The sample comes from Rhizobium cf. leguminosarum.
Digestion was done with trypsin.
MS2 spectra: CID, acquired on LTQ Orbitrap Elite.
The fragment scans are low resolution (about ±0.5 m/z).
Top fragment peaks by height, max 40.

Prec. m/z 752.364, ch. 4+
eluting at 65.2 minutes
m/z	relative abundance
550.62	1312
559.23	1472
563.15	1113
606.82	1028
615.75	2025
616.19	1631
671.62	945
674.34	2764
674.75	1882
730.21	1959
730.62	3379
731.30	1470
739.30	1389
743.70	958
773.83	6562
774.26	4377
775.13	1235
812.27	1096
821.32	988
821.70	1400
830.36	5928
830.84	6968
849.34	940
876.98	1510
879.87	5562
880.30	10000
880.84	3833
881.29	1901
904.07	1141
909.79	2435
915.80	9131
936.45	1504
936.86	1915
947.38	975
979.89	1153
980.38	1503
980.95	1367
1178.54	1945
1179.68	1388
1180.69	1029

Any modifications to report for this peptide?
None to report.

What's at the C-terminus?
The residue is lysine (K).

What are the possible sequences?
1. YVDGKPSEATSIVLSTQHLDESWDSNK (99%)

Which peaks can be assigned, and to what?
ion	m/z
y8	980.38
y13^2	773.83
y14^2 +L	830.84
y15^2 +V	880.30
y16^2 +I	936.86
y17^2 +S	979.89
y25^3	915.80
b5	563.15
b9	947.38
b13^2	674.34
y12^2 or b14^2	730.62

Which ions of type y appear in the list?
y8, y13, y14, y15, y16, y17 and y25.